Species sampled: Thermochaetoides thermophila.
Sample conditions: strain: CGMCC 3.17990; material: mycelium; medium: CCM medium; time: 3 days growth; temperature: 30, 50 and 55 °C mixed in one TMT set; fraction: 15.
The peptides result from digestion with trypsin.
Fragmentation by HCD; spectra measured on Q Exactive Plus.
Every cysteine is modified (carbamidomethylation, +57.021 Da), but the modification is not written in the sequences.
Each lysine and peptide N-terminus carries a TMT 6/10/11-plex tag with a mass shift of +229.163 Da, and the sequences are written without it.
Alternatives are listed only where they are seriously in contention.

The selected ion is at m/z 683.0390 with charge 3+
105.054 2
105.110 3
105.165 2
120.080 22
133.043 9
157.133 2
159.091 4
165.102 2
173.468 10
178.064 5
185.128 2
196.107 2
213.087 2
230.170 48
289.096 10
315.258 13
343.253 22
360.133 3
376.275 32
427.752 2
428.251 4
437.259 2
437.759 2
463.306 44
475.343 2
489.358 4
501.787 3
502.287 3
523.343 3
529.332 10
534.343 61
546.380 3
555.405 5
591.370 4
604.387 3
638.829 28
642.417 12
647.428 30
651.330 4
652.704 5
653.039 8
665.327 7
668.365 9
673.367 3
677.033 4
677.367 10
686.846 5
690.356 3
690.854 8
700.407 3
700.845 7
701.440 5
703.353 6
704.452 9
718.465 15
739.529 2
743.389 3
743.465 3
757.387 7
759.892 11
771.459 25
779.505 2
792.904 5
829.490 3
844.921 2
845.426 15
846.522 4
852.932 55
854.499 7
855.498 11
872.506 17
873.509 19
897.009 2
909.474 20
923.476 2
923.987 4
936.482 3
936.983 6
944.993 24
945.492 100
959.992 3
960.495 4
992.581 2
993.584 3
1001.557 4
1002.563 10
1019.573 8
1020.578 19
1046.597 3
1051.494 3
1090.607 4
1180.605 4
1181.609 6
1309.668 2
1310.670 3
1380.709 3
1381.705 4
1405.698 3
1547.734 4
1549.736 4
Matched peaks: none
Peptide call: not identified
Neutral mass: 2046.095 Da